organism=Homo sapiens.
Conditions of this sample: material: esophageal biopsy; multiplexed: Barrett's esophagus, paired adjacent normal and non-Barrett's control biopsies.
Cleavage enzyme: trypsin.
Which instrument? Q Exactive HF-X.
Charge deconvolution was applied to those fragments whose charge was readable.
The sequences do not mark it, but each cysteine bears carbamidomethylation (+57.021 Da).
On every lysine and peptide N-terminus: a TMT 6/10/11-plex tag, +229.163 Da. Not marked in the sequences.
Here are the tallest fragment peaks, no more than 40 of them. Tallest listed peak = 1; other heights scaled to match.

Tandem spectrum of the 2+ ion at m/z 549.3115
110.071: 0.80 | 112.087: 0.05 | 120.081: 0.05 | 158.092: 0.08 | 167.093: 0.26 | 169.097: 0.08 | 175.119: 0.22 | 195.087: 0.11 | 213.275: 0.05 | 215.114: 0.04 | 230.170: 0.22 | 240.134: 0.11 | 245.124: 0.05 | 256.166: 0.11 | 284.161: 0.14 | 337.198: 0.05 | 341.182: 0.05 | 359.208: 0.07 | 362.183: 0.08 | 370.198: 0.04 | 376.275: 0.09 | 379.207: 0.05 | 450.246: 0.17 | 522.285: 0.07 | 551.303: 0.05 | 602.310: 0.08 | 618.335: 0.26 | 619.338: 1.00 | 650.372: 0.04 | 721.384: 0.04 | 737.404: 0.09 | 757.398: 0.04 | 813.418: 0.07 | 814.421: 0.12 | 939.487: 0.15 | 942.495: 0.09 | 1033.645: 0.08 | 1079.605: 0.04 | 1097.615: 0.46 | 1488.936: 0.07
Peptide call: FSSVSVSR (very likely, 85%)
PTMs: only the fixed ones; Molecular formula: C45[13C]4H81N12[15N]O15; Error: +0.4 ppm; Organism: Homo sapiens; Termini: one end was not made by the enzyme; Order not fixed by the main ion series: V6-S7
Assignments:
p	1097.615
y1	175.119
tag ion	230.170
b5	737.404
y1-NH3	158.092
y2-NH3	245.124
immonium R-NH3	112.087
b3	551.303
immonium F	120.081
b4	650.372
y7	721.384